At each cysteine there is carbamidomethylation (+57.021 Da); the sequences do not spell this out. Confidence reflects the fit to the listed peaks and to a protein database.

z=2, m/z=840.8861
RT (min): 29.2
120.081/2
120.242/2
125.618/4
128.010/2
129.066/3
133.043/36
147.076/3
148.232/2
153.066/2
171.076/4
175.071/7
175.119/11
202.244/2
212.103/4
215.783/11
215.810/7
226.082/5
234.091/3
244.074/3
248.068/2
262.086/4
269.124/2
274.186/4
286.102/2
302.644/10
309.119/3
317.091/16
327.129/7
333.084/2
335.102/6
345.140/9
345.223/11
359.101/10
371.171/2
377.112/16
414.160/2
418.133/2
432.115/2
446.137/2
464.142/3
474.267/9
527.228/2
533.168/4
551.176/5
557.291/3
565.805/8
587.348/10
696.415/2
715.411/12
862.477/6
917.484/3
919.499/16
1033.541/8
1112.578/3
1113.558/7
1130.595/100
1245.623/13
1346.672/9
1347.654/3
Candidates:
- SSCTDPNGFQLEAVR - 0.99
Modifications: only the fixed ones; Molecular formula: C69H109N21O26S; Theoretical neutral mass: 1679.7573 Da; Precursor error: +0.2 ppm; Bond coverage: 13 of 14; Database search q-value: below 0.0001; Neutral mass: 1679.758 Da
Ion assignments: y1 175.119, y2 274.186, y3 345.223, y4 474.267, y5 587.348, y6 715.411, y7 862.477, y8 919.499, y9 1033.541, y10 1130.595, y10++ 565.805, y11 1245.623, y12 1346.672, b2 175.071, b3 335.102, b5 551.176, y10-H2O 1112.578, y10-NH3 1113.558, y10-NH3++ 557.291, b3-H2O 317.091, b5-H2O 533.168, a2 147.076, int(PN) 212.103, int(CT-CO) 234.091, int(CT-H2O) 244.074, int(SC) 248.068, int(CT) 262.086, int(PNG) 269.124, int(DPN) 327.129, int(CTD-H2O) 359.101, int(CTD) 377.112, int(SCTD) 464.142, immonium F 120.081, immonium C(cam) 133.043

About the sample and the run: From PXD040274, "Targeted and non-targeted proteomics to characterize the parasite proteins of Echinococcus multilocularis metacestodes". Sample from Echinococcus multilocularis. Experimental condition: material: metacestode vesicle tissue; method: nanoLC C18, Q Exactive, data-dependent label-free. Proteins were cut into peptides with trypsin. The technique used to fragment the peptides was HCD.